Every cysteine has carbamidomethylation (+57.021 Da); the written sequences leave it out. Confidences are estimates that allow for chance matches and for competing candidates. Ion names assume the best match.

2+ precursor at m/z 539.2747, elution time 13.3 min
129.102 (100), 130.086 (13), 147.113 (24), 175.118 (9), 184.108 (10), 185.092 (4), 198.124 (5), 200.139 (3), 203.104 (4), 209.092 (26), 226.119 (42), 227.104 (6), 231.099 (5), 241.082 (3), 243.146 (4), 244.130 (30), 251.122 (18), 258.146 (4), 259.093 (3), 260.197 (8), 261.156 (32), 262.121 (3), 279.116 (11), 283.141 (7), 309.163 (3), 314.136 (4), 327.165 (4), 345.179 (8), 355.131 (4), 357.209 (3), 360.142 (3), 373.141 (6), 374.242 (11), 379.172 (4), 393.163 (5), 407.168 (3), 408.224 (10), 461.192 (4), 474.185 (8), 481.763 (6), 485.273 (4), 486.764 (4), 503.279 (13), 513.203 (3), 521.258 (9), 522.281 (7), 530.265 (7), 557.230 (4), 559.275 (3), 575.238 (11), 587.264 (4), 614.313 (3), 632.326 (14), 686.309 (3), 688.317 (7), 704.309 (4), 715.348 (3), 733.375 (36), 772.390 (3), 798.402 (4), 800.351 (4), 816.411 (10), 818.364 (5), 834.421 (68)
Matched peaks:
- 129.102: y1-H2O
- 130.086: y1-NH3
- 147.113: y1
- 185.092: internal TT-H2O
- 203.104: internal TT
- 226.119: b2-H2O
- 227.104: b2-NH3
- 231.099: internal TE
- 241.082: internal EE-H2O
- 244.130: b2
- 259.093: internal EE
- 260.197: y2
- 327.165: b3-H2O
- 345.179: b3
- 357.209: y3-NH3
- 360.142: internal TEE
- 374.242: y3
- 461.192: internal TTEE
- 474.185: internal TEEN
- 481.763: y8^2+
- 485.273: y4-H2O
- 503.279: y4
- 530.265: p-H2O^2+
- 614.313: y5-H2O
- 632.326: y5
- 686.309: b6-H2O
- 704.309: b6
- 733.375: y6
- 800.351: b7-H2O
- 816.411: y7-H2O
- 818.364: b7
- 834.421: y7
Sequence: DKTTEENIK (0.99)
Modifications: none | Chemical formula: C44H76N12O19 | Theoretical neutral mass: 1076.5350 Da | Mass error: -0.1 ppm | Matched intensity: 66% | Cleavages seen: 8 of 8 | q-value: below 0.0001 | Protein match: Hsc70-interacting protein (St13, Q99L47) | Protein positions: 61-69 | Organism: Mus musculus | Neutral mass: 1076.535 Da

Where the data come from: Species sampled: Mus musculus. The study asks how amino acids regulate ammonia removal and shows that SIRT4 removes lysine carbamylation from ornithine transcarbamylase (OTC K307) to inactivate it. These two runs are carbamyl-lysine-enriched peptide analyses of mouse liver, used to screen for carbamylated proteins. Experimental condition: material: liver; extract: carbamyl-lysine peptide immunoenrichment. The protein sample was treated with trypsin for digestion. The instrument in this experiment was Orbitrap Fusion Lumos; ions were fragmented by HCD.